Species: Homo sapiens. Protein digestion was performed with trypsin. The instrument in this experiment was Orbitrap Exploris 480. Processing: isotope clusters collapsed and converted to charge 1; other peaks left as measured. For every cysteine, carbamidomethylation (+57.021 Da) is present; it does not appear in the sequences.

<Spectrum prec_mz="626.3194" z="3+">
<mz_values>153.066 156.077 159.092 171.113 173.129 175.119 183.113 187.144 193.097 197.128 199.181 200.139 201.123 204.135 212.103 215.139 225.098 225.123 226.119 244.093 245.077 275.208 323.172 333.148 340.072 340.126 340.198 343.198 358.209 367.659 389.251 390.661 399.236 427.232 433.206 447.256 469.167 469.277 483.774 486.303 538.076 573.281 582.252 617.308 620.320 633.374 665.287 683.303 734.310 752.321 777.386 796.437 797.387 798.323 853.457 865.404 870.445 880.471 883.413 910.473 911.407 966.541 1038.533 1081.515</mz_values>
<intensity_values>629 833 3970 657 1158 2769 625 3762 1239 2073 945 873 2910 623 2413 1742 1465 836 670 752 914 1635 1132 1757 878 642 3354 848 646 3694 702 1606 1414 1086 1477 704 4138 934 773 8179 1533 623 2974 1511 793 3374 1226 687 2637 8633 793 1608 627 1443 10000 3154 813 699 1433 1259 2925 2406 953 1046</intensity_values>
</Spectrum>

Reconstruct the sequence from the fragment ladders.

Precursor at m/z 626.3194 and 3+, hence neutral mass 1875.936 Da.

Beginning at water plus a proton (19.018), read the y ions from the C-terminus:
y2 275.208: +256.190 = possibly K + K
y3 389.251: +114.043 = N
y4 486.303: +97.052 = P
y5 633.374: +147.071 = F
y6 796.437: +163.063 = Y
y7 853.457: +57.020 = G
y8 966.541: +113.084 = L/I
Delta mass, final y ion to intact peptide (MH+): 910.40 = an open gap

The b-ion series, read from the N-terminus, with a start of 1.007 (one proton):
b2 225.098: +224.091 = maybe H + S; order not shown
b3 340.126: +115.028 = D
b4 469.167: +129.041 = E
b5 582.252: +113.085 = L/I
b6 683.303: +101.051 = T
b7 798.323: +115.020 = possibly D
b8 911.407: +113.084 = L/I
b10 1081.515: +170.108 = maybe A + V, or G + L/I; order not shown

These steps get as far as [224.091]DELT[115.020]LLGYFPN[256.190], leaving the gaps open. Any L could be I.

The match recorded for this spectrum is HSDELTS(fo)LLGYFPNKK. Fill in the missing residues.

HS accounts for the 224.091 gap (calc. 224.091).
S(fo) accounts for the 115.020 gap (calc. 115.027).
KK accounts for the 256.190 gap (calc. 256.190).
Whole peptide: calculated 1875.937 Da, measured 1875.936.

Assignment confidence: 90%
Fragment matches: int(LG) (171.113) | int(LT-CO) (187.144) | int(LT-H2O) (197.128) | int(PN) (212.103) | int(LT) (215.139) | b2+ (225.098) | int(DE) (245.077) | y2+ (275.208) | b6-H2O++ (333.148) | b3+ (340.126) | int(PNK) (340.198) | y3+ (389.251) | b7-H2O++ (390.661) | y7++ (427.232) | b4+ (469.167) | y4-NH3+ (469.277) | y8++ (483.774) | y4+ (486.303) | b5+ (582.252) | parent-H2O+++ (620.320) | y5+ (633.374) | b6-H2O+ (665.287) | b6+ (683.303) | y6+ (796.437) | b7+ (798.323) | y7+ (853.457) | y15++ (870.445) | a8+ (883.413) | b8+ (911.407) | y8+ (966.541) | b10+ (1081.515)